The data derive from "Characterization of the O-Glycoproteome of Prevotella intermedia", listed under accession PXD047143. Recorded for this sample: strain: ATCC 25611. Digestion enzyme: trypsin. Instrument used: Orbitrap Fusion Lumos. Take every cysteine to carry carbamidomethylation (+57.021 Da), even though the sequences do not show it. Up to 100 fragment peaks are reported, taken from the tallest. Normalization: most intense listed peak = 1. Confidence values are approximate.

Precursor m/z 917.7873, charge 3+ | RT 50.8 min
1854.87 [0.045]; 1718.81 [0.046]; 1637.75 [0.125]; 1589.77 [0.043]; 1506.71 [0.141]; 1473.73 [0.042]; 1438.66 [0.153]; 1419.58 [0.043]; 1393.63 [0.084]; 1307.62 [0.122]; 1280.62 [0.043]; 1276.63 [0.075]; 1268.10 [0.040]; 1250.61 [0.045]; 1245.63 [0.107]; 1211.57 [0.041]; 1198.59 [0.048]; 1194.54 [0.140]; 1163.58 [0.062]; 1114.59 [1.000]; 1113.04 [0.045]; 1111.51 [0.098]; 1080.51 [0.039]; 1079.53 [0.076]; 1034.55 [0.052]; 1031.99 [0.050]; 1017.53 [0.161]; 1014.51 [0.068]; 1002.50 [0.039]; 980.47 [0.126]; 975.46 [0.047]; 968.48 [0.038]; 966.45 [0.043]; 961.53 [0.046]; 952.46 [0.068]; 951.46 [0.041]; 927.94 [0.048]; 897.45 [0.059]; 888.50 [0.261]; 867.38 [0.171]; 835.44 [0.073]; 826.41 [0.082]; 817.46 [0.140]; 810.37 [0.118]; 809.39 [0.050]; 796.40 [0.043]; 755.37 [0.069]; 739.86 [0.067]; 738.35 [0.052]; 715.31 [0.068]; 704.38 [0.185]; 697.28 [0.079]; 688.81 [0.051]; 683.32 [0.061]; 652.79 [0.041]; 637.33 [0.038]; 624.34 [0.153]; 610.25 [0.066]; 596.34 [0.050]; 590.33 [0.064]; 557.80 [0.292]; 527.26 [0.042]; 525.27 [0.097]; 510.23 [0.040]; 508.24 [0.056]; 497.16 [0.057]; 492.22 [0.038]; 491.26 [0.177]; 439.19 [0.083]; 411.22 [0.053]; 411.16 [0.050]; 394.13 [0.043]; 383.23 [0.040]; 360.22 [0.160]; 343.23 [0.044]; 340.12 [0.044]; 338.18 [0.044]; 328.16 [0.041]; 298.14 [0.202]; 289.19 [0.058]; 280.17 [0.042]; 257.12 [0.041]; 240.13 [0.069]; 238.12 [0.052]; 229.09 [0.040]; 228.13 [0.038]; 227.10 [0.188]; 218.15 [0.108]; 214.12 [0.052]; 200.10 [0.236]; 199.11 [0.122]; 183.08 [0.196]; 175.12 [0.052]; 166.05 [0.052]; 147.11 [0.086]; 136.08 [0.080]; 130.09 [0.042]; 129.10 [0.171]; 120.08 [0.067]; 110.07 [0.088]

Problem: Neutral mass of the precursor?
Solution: The value is 2750.340 Da, the product of (m/z − 1.00728) and 3.

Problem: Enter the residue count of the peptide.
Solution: Residue count: 27.

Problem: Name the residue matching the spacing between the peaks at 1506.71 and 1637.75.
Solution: With a residue mass of 131.04, methionine (M) matches the gap of 131.04.

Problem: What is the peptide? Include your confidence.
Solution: AQGGNVGLSLHEDDLMPEALNVMAAAK
Match confidence: secure

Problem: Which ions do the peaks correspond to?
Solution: 147.11: y1 +K; 218.15: y2 +A; 289.19: y3 +A; 360.22: y4 +A; 491.26: y5 +M; 590.33: y6 +V; 704.38: y7 +N; 817.46: y8 +L; 888.50: y9 +A; 1017.53: y10 +E; 1114.59: y11 +P; 557.80: y11^2+; 1245.63: y12 +M; 1473.73: y14 +DL; 1854.87: y17 +HED; 927.94: y17^2+; 1113.04: y21^2+; 1276.63: y25^2+; 200.10: b2 +AQ; 257.12: b3 +G; 527.26: b6 +GNV; 1163.58: b12; 1393.63: b14 +DD; 1506.71: b15 +L; 1637.75: b16 +M; 129.10: y1-H2O; 130.09: y1-NH3; 1268.10: y25-NH3^2+; 183.08: b2-NH3; 411.16: b5-NH3; 510.23: b6-NH3; 688.81: b14-NH3^2+; 199.11: internal PE-CO; 214.12: internal NV; 227.10: internal PE; 228.13: internal LN; 229.09: internal GGN; 298.14: internal PEA; 328.16: internal GGNV; 338.18: internal SLH; 411.22: internal PEAL; 497.16: internal HEDD; 525.27: internal PEALN; 624.34: internal PEALNV; 110.07: immonium H

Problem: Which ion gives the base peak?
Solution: m/z 1114.59 is identified as y11, representing the last 11 residues (PEALNVMAAAK), charge 1+.

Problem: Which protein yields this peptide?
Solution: Phosphoglycerate kinase (pgk, A0A2D3L615), residues 248 to 274.